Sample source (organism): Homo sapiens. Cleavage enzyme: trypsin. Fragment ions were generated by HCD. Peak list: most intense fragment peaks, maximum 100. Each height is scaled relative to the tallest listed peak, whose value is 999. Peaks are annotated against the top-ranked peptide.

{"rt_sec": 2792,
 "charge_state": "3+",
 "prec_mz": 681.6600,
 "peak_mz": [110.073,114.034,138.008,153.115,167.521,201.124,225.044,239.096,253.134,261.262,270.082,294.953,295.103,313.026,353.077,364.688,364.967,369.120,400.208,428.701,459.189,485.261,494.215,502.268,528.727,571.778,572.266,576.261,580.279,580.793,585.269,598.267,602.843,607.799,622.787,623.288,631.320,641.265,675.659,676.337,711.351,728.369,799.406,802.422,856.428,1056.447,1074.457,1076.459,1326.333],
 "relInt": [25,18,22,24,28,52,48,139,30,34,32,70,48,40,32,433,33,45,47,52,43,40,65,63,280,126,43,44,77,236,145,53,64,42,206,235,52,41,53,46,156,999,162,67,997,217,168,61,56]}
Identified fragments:
imm. H 110.073
internal SI 201.124
y6++ 364.688
y7++ 400.208
y9++ 485.261
b8++ 494.215
b9-H2O++ 528.727
b10-H2O++ 585.269
b5+ 598.267
b11++ 622.787
b11++ isotope 623.288
y5+ 631.320
precursor-H2O+++ 675.659
b6+ 711.351
y6+ 728.369
y7+ 799.406
y8+ 856.428
b9-H2O+ 1056.447
b9+ 1074.457
Suggested sequence: HTEMVLEM[+15.9949]SIGAPEAQQR [98%]
PTMs: oxidation on M8 | Molecular formula: C84H139N25O30S2 | Monoisotopic mass: 2041.9561 Da | Precursor mass error: +1.0 ppm | Bonds covered: 8 of 17 | From protein: Surfactant protein C (SFTPC, P11686) | Residues: 64-81 | Taxon: Homo sapiens | Residues the ladder does not order: H1-V5, E7-M8, E14-R18